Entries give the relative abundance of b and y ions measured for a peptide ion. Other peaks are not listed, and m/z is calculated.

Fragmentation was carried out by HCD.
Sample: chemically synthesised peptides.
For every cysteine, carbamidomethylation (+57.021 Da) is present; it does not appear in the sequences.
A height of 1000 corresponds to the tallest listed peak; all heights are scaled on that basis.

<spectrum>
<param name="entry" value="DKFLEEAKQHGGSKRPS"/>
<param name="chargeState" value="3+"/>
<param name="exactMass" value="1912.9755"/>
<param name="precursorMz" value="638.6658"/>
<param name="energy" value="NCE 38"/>
<mz_array>106.050 203.103 244.129 359.204 391.198 413.220 477.249 487.299 504.282 541.297 545.282 574.331 576.815 631.352 633.324 641.337 688.374 705.858 762.400 825.433 835.934 856.447 953.491 1081.586 1152.623 1281.666 1410.708</mz_array>
<intensity_array>40 150 450 100 440 340 30 40 70 190 20 60 280 210 100 280 1000 550 680 920 710 20 460 130 80 30 20</intensity_array>
<ann>"y(1)" "y(2)" "b(2)" "y(3)" "b(3)" "y(8)²⁺" "y(9)²⁺" "y(4)" "b(4)" "y(10)²⁺" "b(9)²⁺" "y(5)" "y(11)²⁺" "y(6)" "b(5)" "y(12)²⁺" "y(7)" "y(13)²⁺" "y(14)²⁺" "y(8)" "y(15)²⁺" "b(15)²⁺" "y(9)" "y(10)" "y(11)" "y(12)" "y(13)"</ann>
</spectrum>

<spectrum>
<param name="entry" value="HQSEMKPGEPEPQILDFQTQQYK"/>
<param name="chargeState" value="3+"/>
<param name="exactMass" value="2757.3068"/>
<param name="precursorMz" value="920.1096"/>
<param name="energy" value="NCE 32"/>
<mz_array>147.113 266.125 310.176 353.157 438.235 482.199 512.729 561.256 566.293 613.240 625.777 667.341 738.333 741.335 754.891 794.875 838.388 851.417 908.930 942.468 1024.452 1057.495 1170.579 1250.547 1283.663 1411.722 1508.774 1734.870</mz_array>
<intensity_array>160 1000 320 100 200 320 90 70 140 390 300 340 320 440 330 130 50 50 130 440 350 520 660 300 310 50 370 90</intensity_array>
<ann>"y(1)" "b(2)" "y(2)" "b(3)" "y(3)" "b(4)" "b(9)²⁺" "b(10)²⁺" "y(4)" "b(5)" "b(11)²⁺" "y(5)" "b(13)²⁺" "b(6)" "y(12)²⁺" "b(14)²⁺" "b(7)" "b(15)²⁺" "b(16)²⁺" "y(7)" "b(9)" "y(8)" "y(9)" "b(11)" "y(10)" "y(11)" "y(12)" "y(14)"</ann>
</spectrum>

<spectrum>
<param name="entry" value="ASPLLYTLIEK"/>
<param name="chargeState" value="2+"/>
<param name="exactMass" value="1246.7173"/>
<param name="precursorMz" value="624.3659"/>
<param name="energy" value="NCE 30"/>
<mz_array>147.113 159.076 256.129 276.155 369.213 389.239 482.297 502.324 545.331 588.847 603.371 766.435 879.519 992.603 1089.655</mz_array>
<intensity_array>40 70 30 60 70 50 40 50 1000 40 110 420 580 190 130</intensity_array>
<ann>"y(1)" "b(2)" "b(3)" "y(2)" "b(4)" "y(3)" "b(5)" "y(4)" "y(9)²⁺" "y(10)²⁺" "y(5)" "y(6)" "y(7)" "y(8)" "y(9)"</ann>
</spectrum>

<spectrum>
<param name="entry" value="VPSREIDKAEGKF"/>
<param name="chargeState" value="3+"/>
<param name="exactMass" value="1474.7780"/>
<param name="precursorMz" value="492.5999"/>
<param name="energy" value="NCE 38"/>
<mz_array>166.086 197.128 294.181 340.192 351.203 397.706 399.211 454.248 463.259 480.245 498.777 551.282 563.299 569.304 591.809 640.336 655.857 679.377 682.388 688.862 794.404 797.415 925.510 996.547 1125.590 1182.611</mz_array>
<intensity_array>530 50 240 60 330 20 20 120 40 170 80 300 50 80 20 250 90 150 30 1000 50 200 50 20 20 10</intensity_array>
<ann>"y(1)" "b(2)" "y(2)" "y(6)²⁺" "y(3)" "y(7)²⁺" "b(7)²⁺" "y(8)²⁺" "b(8)²⁺" "y(4)" "b(9)²⁺" "y(5)" "b(10)²⁺" "b(5)" "b(11)²⁺" "y(11)²⁺" "b(12)²⁺" "y(6)" "b(6)" "y(12)²⁺" "y(7)" "b(7)" "b(8)" "b(9)" "b(10)" "b(11)"</ann>
</spectrum>

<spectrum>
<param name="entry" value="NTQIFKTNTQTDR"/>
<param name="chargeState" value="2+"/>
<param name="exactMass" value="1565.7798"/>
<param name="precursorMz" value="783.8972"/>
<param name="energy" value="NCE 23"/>
<mz_array>175.119 216.098 290.146 344.156 391.194 457.241 519.252 555.781 604.309 612.323 620.300 676.352 726.876 734.343 833.452 835.390 947.495 963.485 1048.542 1110.554 1176.601 1223.638 1351.696 1392.675</mz_array>
<intensity_array>340 130 30 600 80 660 60 70 220 140 90 530 380 260 130 780 50 510 40 1000 20 350 50 180</intensity_array>
<ann>"y(1)" "b(2)" "y(2)" "b(3)" "y(3)" "b(4)" "y(4)" "y(9)²⁺" "b(5)" "y(10)²⁺" "y(5)" "y(11)²⁺" "y(12)²⁺" "y(6)" "b(7)" "y(7)" "b(8)" "y(8)" "b(9)" "y(9)" "b(10)" "y(10)" "y(11)" "b(12)"</ann>
</spectrum>

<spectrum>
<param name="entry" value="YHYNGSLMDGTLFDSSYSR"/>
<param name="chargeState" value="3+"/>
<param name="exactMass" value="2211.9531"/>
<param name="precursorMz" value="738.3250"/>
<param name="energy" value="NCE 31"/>
<mz_array>175.119 262.151 301.130 418.190 425.214 464.193 483.711 512.246 541.224 569.735 578.236 599.278 620.259 635.257 714.305 722.289 818.370 835.373 861.374 966.414 974.458 1075.505 1081.441 1132.527 1138.462 1239.510 1247.554 1352.594 1378.594</mz_array>
<intensity_array>120 70 280 10 110 120 10 140 30 10 50 700 20 50 610 130 80 270 1000 120 260 40 70 70 70 70 90 20 20</intensity_array>
<ann>"y(1)" "y(2)" "b(2)" "b(7)²⁺" "y(3)" "b(3)" "b(8)²⁺" "y(4)" "b(9)²⁺" "b(10)²⁺" "b(4)" "y(5)" "b(11)²⁺" "b(5)" "y(6)" "b(6)" "y(15)²⁺" "b(7)" "y(7)" "b(8)" "y(8)" "y(9)" "b(9)" "y(10)" "b(10)" "b(11)" "y(11)" "b(12)" "y(12)"</ann>
</spectrum>

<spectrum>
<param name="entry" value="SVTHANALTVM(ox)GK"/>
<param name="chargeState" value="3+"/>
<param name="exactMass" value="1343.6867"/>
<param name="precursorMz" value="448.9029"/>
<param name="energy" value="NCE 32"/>
<mz_array>147.113 187.108 204.134 276.147 305.651 351.170 425.214 450.238 496.251 529.277 551.286 571.287 579.800 610.294 629.335 681.331 735.407 794.416 849.450 920.487</mz_array>
<intensity_array>50 180 140 60 50 580 110 370 190 90 1000 60 110 340 40 910 20 50 60 90</intensity_array>
<ann>"y(1)" "b(2)" "y(2)" "y(5)²⁺" "b(6)²⁺" "y(3)" "b(4)" "y(4)" "b(5)" "y(10)²⁺" "y(5)" "b(11)²⁺" "y(11)²⁺" "b(6)" "y(12)²⁺" "b(7)" "y(7)" "b(8)" "y(8)" "y(9)"</ann>
</spectrum>

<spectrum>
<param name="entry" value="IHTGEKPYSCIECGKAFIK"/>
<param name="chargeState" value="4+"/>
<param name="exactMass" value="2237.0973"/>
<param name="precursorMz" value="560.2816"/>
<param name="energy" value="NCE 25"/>
<mz_array>147.113 251.150 352.198 412.228 476.750 478.302 524.923 533.292 538.262 587.271 611.287 613.307 629.643 643.814 656.823 660.310 663.325 663.419 666.357 698.005 708.335 709.012 738.355 786.881 823.449 952.492 989.961</mz_array>
<intensity_array>77 352 44 33 11 33 132 11 22 33 11 22 110 22 55 44 1000 33 22 33 33 77 22 121 33 22 22</intensity_array>
<ann>"y(1)" "b(2)" "b(3)" "y(7)²⁺" "y(8)²⁺" "y(4)" "y(13)³⁺" "y(9)²⁺" "b(5)" "b(10)²⁺" "b(16)³⁺" "y(10)²⁺" "y(16)³⁺" "b(11)²⁺" "y(11)²⁺" "b(17)³⁺" "y(17)³⁺" "y(6)" "b(6)" "b(18)³⁺" "b(12)²⁺" "y(18)³⁺" "y(12)²⁺" "y(13)²⁺" "y(7)" "y(8)" "b(17)²⁺"</ann>
</spectrum>

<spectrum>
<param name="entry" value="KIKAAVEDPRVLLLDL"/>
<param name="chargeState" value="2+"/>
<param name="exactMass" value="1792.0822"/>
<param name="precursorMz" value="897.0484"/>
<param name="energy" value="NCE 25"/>
<mz_array>132.102 242.186 370.281 441.318 512.355 527.319 611.424 660.904 717.446 740.466 773.988 776.459 831.501 833.001 855.493 938.603 1053.630 1182.673 1281.741 1352.778 1423.816</mz_array>
<intensity_array>60 70 70 60 70 30 120 30 60 70 100 260 310 80 960 1000 50 60 60 30 40</intensity_array>
<ann>"y(1)" "b(2)" "b(3)" "b(4)" "b(5)" "y(9)²⁺" "b(6)" "b(12)²⁺" "b(13)²⁺" "b(7)" "b(14)²⁺" "y(14)²⁺" "b(15)²⁺" "y(15)²⁺" "b(8)" "y(8)" "y(9)" "y(10)" "y(11)" "y(12)" "y(13)"</ann>
</spectrum>

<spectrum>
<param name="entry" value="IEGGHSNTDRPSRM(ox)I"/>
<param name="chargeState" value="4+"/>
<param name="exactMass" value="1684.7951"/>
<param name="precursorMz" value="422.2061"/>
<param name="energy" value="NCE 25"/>
<mz_array>243.134 388.216 443.882 462.890 481.897 496.253 518.907 524.911 553.275 596.791 619.323 665.320 722.341</mz_array>
<intensity_array>70 40 120 60 860 20 1000 790 50 180 20 20 10</intensity_array>
<ann>"b(2)" "y(6)²⁺" "y(11)³⁺" "y(12)³⁺" "y(13)³⁺" "y(8)²⁺" "b(14)³⁺" "y(14)³⁺" "y(9)²⁺" "y(10)²⁺" "y(5)" "y(11)²⁺" "y(13)²⁺"</ann>
</spectrum>

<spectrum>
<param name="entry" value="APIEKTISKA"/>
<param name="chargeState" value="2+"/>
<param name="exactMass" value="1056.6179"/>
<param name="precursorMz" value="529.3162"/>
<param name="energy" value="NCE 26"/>
<mz_array>169.097 218.150 282.181 305.182 411.224 418.266 445.271 484.792 493.798 519.314 539.319 640.366 647.409 753.451 776.451 840.483 889.535 986.588</mz_array>
<intensity_array>190 70 60 70 80 30 130 480 1000 60 50 30 110 60 240 90 310 40</intensity_array>
<ann>"b(2)" "y(2)" "b(3)" "y(3)" "b(4)" "y(4)" "y(8)²⁺" "b(9)²⁺" "y(9)²⁺" "y(5)" "b(5)" "b(6)" "y(6)" "b(7)" "y(7)" "b(8)" "y(8)" "y(9)"</ann>
</spectrum>

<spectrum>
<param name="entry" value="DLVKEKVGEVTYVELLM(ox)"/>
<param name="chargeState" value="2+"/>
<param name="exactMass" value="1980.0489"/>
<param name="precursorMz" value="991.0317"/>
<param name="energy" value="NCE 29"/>
<mz_array>166.053 229.118 279.137 328.187 392.221 521.264 585.324 599.838 620.332 681.369 713.419 730.903 783.396 795.425 812.488 827.442 851.967 869.509 876.976 884.443 908.509 933.518 998.552 1097.620 1198.668 1361.731 1460.800</mz_array>
<intensity_array>760 450 1000 270 350 230 190 60 120 230 150 270 80 1000 190 110 800 70 50 70 340 110 150 310 120 110 120</intensity_array>
<ann>"y(1)" "b(2)" "y(2)" "b(3)" "y(3)" "y(4)" "b(5)" "b(11)²⁺" "y(5)" "b(12)²⁺" "b(6)" "b(13)²⁺" "y(6)" "b(14)²⁺" "b(7)" "y(14)²⁺" "b(15)²⁺" "b(8)" "y(15)²⁺" "y(7)" "b(16)²⁺" "y(16)²⁺" "b(9)" "b(10)" "b(11)" "b(12)" "b(13)"</ann>
</spectrum>